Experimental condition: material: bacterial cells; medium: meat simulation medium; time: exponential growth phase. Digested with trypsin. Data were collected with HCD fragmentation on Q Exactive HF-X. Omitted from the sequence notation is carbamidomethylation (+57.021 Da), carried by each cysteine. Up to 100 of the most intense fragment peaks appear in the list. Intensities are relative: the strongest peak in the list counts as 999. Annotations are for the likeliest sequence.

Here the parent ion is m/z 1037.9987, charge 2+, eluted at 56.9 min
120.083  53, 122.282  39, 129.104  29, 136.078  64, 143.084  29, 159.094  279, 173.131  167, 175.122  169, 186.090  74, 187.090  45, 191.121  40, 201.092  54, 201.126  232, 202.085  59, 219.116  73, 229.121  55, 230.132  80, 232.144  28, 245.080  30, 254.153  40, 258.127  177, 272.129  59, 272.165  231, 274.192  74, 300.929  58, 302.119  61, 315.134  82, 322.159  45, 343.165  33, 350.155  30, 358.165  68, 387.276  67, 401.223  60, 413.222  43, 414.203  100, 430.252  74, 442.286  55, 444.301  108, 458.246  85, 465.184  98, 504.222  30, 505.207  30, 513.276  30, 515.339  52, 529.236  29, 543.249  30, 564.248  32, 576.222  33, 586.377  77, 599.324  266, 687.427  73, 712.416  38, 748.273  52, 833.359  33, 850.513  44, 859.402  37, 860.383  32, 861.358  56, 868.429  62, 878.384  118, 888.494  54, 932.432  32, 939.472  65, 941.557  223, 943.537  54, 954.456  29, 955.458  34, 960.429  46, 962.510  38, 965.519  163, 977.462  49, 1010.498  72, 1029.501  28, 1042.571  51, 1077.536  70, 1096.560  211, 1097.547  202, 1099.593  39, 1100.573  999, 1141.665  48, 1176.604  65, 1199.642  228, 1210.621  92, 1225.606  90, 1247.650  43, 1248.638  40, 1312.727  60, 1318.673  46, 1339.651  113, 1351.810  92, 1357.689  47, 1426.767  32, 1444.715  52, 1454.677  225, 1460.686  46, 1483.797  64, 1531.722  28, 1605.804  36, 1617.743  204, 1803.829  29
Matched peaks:
y1: 175.122
y2: 274.192
y3: 387.276
y4: 515.339
y5: 586.377
y6: 687.427
y8: 965.519
y9: 1096.560
y10: 1225.606
y11: 1339.651
y12: 1454.677
y13: 1617.743
y14: 1803.829
b2: 201.126
b3: 272.165
b4: 458.246
b3-H2O: 254.153
b7-NH3: 833.359
a2: 173.131
a4: 430.252
int. WYD: 465.184
Y immonium: 136.078
W immonium: 159.094
Possible peptides:
1) TVAWYDNEMS(fo)YTAQLVR | 85%
Molecular formula: C92H135N23O30S; Calculated monoisotopic mass: 2073.9466 Da; Cleavages seen: 14 of 16; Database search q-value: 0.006